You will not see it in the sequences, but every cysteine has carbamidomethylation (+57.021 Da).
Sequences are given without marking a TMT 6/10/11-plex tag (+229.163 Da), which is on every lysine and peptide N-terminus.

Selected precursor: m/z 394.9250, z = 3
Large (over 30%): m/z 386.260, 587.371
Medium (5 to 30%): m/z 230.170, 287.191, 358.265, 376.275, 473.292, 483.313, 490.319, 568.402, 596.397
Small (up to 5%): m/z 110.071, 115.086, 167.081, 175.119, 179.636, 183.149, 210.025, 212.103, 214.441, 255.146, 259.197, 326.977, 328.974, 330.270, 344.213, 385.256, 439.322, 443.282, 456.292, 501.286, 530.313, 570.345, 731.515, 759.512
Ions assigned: {"376.275": "y1", "490.319": "y2", "587.371": "y3", "287.191": "b1", "386.260": "b2", "483.313": "b3", "596.397": "b4", "473.292": "y2-17", "570.345": "y3-17", "259.197": "a1", "358.265": "a2", "568.402": "a4", "212.103": "internal PN", "230.170": "whole tag"}
Proposed peptides:
* GVPIPNK (0.99)
Chemical formula: C49[13C]8H97N11[15N]2O13
Share of listed intensity explained: 88%
Cleavages seen: 6 of 6
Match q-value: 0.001
Observed mass: 1181.753 Da

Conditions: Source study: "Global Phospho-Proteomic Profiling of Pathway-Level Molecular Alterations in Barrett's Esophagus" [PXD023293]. The sample derives from Homo sapiens. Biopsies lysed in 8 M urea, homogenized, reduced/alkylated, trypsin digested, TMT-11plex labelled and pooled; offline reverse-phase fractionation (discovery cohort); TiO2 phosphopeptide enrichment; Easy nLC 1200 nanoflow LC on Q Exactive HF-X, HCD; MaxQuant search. Experimental condition: material: esophageal biopsy; multiplexed: Barrett's esophagus, paired adjacent normal and non-Barrett's control biopsies. Enzyme: trypsin. Spectrometer: Q Exactive HF-X. Note that fragments of known charge are reported as if singly charged.